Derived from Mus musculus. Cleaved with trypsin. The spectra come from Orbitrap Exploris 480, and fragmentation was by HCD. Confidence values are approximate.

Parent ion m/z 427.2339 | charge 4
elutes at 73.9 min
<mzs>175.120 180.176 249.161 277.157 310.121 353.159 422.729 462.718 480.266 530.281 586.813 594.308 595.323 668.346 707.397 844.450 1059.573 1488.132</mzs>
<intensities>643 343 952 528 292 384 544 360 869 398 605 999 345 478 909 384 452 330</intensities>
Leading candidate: SGLIYLTNHINPHAR
Confidence in the match: almost certain
Runners-up: none close
Modified residues: none | Precursor error: +0.3 ppm | Intensity explained: 55% | Bond coverage: 7 of 14 | Stretches of unproven order: S1-I4, L6-N8, P12-A14
Assigned peaks: y1+ = 175.120; y4+ = 480.266; y5+ = 594.308; y6+ = 707.397; y7+ = 844.450; y7++ = 422.729; y10++ = 586.813; y11++ = 668.346